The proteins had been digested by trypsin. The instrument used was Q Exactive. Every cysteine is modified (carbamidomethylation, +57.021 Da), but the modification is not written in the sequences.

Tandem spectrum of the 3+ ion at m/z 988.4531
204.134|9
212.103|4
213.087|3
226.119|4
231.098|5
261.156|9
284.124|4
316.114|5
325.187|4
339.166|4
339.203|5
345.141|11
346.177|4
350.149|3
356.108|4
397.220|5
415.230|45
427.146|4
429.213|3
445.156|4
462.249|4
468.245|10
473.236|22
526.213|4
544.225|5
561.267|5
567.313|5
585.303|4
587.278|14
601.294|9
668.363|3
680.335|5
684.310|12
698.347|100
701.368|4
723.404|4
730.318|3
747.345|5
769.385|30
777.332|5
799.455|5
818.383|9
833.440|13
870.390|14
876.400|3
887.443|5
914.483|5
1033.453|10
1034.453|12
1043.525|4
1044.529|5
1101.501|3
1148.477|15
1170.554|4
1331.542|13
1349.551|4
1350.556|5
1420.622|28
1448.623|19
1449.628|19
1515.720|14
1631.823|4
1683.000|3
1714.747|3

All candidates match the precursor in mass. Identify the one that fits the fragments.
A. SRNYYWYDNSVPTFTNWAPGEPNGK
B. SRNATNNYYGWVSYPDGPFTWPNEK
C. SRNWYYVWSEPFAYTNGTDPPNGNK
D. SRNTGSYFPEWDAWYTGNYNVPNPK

It is A, SRNYYWYDNSVPTFTNWAPGEPNGK. A count of matched b and y ions gives 13 for A, 1 for B, 2 for C and 3 for D.

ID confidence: near certain
Fragment assignments: 204.134 [y2 +GK], 415.230 [y4 +PN], 601.294 [y6 +GE], 698.347 [y7 +P], 769.385 [y8 +A], 1170.554 [y11 +TNW], 1515.720 [y14 +PTF], 684.310 [b5], 870.390 [b6 +W], 1033.453 [b7 +Y], 1148.477 [b8 +D], 1349.551 [b10 +NS], 1448.623 [b11 +V], 397.220 [y4-H2O], 680.335 [y7-H2O], 1331.542 [b10-H2O], 1420.622 [a11], 212.103 [int. PN], 226.119 [int. APG], 284.124 [int. PGE], 346.177 [int. PTF], 350.149 [int. YW], 561.267 [int. PTFTN], 747.345 [int. PTFTNW], 1034.453 [b7 isotope], 1350.556 [b10 isotope], 1449.628 [b11 isotope]